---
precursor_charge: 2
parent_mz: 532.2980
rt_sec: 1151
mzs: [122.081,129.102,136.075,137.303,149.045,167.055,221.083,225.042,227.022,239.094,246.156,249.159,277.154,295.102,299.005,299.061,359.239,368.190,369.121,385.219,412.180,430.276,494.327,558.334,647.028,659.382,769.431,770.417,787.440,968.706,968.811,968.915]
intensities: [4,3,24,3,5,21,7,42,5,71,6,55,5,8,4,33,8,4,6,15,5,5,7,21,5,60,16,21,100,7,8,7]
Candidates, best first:
1. YIQTQALAR [firm]
Modified residues: none
Precursor mass error: -0.7 ppm
Share of listed intensity explained: 57%
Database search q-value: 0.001
From protein: Actin related protein (SS50377_16667, V6LS68)
Measured neutral mass: 1062.581 Da
Fragment assignments:
y2 246.156
y3 359.239
y4 430.276
y5 558.334
y6 659.382
y7 787.440
b2 277.154
y7-18 769.431
y7-17 770.417
y7-18^2 385.219
a2 249.159
immonium Y 136.075

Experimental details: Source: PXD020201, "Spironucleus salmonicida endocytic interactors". The analysed material came from Spironucleus salmonicida. Experimental condition: extract: native anti-HA co-immunoprecipitation eluate. Digestion was done with trypsin. Acquisition instrument: Orbitrap Fusion Lumos.